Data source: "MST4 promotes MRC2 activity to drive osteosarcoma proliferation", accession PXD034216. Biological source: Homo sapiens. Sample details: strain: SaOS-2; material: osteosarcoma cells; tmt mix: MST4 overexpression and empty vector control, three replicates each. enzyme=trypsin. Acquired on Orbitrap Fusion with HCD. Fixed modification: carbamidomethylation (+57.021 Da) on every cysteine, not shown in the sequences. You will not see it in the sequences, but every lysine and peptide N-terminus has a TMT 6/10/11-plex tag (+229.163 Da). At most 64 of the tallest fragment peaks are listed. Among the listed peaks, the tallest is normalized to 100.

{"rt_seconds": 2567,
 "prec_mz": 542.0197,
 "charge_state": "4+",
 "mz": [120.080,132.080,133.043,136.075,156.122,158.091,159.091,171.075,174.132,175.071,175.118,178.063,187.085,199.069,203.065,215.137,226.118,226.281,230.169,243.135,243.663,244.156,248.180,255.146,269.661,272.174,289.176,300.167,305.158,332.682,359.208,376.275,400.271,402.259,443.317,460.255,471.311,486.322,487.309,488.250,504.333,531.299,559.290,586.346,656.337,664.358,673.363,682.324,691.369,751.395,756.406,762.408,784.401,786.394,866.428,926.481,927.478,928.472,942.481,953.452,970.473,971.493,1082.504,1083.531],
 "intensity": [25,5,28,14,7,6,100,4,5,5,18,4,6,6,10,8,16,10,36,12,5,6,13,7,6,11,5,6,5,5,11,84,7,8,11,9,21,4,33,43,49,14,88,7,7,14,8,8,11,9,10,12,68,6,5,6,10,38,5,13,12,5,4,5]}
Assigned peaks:
133.043 imm C(cam)
159.091 imm W
175.071 int. SD-CO
203.065 int. SD
215.137 int. LE-CO
226.118 int. PQ
230.169 whole tag
243.135 int. LE
244.156 y2-NH3++
272.174 int. WL-CO
300.167 int. WL
332.682 y3++
359.208 b1
376.275 y1
460.255 a2
486.322 y2-H2O
487.309 y2-NH3
488.250 b2
504.333 y2
531.299 a3
559.290 b3
656.337 b4
664.358 y3
682.324 y9-H2O++
751.395 y4
756.406 a5
784.401 b5
866.428 y5
942.481 a6
953.452 y6
970.473 b6
1082.504 y7
Best candidate: EEAPQWLESDSCQK [high, 99%]
PTMs: only the fixed ones | Molecular formula: C87[13C]8H147N21[15N]2O32S | Mass error: -0.7 ppm | Bond coverage: 13 of 13 | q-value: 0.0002 | Protein match: WD repeat and FYVE domain-containing protein 1 (WDFY1, Q8IWB7) | Species: Homo sapiens | Order not fixed by the main ion series: none